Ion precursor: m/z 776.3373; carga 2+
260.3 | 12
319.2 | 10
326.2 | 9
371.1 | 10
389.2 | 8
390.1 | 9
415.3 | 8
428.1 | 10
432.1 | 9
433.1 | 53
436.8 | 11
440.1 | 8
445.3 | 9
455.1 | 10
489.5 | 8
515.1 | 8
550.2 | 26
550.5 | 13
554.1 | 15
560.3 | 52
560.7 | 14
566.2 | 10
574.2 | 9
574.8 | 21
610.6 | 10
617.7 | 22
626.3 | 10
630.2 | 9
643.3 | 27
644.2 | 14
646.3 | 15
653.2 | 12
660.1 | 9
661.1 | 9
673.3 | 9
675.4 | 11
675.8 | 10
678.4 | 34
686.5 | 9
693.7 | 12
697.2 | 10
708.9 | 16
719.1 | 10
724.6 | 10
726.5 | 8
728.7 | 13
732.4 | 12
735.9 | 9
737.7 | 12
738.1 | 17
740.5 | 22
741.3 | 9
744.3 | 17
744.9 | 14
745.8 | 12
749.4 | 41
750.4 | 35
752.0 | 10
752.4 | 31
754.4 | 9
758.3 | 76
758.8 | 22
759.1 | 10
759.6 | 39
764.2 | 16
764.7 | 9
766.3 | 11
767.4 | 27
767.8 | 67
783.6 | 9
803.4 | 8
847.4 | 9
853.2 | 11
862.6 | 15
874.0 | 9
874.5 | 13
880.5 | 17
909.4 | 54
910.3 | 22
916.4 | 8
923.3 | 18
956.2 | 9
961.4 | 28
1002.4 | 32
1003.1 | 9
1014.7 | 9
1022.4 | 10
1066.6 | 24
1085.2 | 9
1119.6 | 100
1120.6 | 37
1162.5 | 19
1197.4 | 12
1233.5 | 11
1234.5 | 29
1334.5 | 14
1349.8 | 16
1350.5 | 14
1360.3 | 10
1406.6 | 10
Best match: TTDDPLC[Carbamidomethyl]AQC[Carbamidomethyl]ATAK
Match probability: 0.99
Modified residues: carbamidomethylation on C7 and carbamidomethylation on C10; Theoretical neutral mass: 1550.6705 Da; Mass error: -6.7 ppm; Matched intensity: 37%; Bonds covered: 11 of 13; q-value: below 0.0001; Order not fixed by the main ion series: A13-K14
Ions assigned:
ion	m/z
y3	319.2
y4	390.1
y5	550.2
y6	678.4
y7	749.4
y8	909.4
y9	1022.4
y10	1119.6
y10++	560.3
y11	1234.5
y12++	675.4
b4	433.1
b6	643.3
b7	803.4
b8	874.5
b9	1002.4
b10	1162.5
b11	1233.5
b12	1334.5
b4-H2O	415.3
p-H2O++	767.4
b6 isotope	644.2
y8 isotope	910.3
y10 isotope	1120.6

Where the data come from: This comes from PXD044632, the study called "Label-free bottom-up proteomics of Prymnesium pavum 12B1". The analysed material came from Prymnesium parvum. Conditions of this sample: strain: 12B1; material: lyophilized cell pellet; extract: tryptic peptides (urea/SDS lysate). Proteins were digested with trypsin. How were the spectra acquired? On Orbitrap Fusion, using CID. MS2 resolution: low (0.5 m/z tolerance).